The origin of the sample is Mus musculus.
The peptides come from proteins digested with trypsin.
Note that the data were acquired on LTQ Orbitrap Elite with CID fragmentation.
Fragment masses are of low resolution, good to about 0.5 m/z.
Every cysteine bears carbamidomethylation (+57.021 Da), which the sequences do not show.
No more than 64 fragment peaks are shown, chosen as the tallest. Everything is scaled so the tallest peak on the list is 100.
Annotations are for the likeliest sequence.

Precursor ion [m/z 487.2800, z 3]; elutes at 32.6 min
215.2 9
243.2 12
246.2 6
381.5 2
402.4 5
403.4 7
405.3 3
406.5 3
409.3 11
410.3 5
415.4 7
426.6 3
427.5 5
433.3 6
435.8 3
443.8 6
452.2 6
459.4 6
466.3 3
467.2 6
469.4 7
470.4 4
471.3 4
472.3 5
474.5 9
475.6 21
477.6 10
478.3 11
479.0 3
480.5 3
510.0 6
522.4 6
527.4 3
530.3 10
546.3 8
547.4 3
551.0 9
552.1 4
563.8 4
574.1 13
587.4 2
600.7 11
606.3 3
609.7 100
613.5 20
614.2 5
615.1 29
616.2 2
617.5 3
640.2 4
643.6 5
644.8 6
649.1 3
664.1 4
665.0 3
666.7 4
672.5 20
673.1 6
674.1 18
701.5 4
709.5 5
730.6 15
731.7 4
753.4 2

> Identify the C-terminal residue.
Arginine, R.

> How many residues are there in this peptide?
A total of 14 residues.

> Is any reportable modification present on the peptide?
Negative.

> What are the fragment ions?
y5 (530.3), y11²⁺ (574.1), y13²⁺ (674.1), b4 (427.5), b12²⁺ (615.1), y2-NH3 (215.2), y7 or b7 (730.6)

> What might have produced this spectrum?
#1 IISIDTSSLRAAGR: 0.99

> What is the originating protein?
Nuclear receptor coactivator 1 (Ncoa1, P70365), residues 272 to 285.

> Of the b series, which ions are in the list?
b4 and b12.

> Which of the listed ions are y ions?
y5, y11 and y13.